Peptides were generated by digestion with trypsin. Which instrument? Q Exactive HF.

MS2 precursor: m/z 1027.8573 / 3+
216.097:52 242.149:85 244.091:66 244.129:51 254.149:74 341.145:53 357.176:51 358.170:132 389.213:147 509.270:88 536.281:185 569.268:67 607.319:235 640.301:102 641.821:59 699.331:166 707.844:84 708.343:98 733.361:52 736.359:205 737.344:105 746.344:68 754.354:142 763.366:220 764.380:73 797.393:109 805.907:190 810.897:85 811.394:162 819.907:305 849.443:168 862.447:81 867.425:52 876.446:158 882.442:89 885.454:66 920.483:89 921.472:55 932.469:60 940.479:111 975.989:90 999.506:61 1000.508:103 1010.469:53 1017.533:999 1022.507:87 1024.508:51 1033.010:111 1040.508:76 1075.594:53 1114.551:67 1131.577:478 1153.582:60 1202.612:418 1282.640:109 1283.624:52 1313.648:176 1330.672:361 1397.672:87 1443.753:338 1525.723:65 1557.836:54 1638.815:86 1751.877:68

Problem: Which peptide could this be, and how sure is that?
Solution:
- KDNPNANKGTLEDQIIQANPALEAFGNAK: near certain, 99%

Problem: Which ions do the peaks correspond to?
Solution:
  216.10 int. DQ-CO
  242.15 int. QI
  244.09 int. DQ
  244.13 b2
  341.15 b3-NH3
  357.18 int. DQI
  358.17 b3
  389.21 y4
  509.27 y10(2+)
  536.28 y5
  569.27 b5
  607.32 y6
  640.30 b6
  641.82 b12(2+)
  699.33 b13(2+)
  736.36 y7
  754.35 b7
  763.37 b14(2+)
  810.90 b15-H2O(2+)
  811.39 b15-NH3(2+)
  819.91 b15(2+)
  849.44 y8
  876.45 b16(2+)
  882.44 b8
  920.48 y9
  940.48 b17(2+)
  975.99 b18(2+)
  1000.51 y10-NH3
  1017.53 y10
  1022.51 b10-H2O
  1024.51 b19-NH3(2+)
  1033.01 b19(2+)
  1040.51 b10
  1114.55 y11-NH3
  1131.58 y11
  1153.58 b11
  1202.61 y12
  1282.64 b12
  1313.65 y13-NH3
  1330.67 y13
  1397.67 b13
  1443.75 y14
  1525.72 b14
  1638.82 b15
  1751.88 b16

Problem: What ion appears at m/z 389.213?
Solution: The peak at m/z 389.213 comes from y4, that is, the last 4 residues (GNAK), charge 1+.

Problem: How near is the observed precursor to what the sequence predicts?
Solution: Calc. m/z 1027.8582, error -0.8 ppm.

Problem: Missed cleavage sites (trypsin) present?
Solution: Missed sites: 2, after K1 and K8.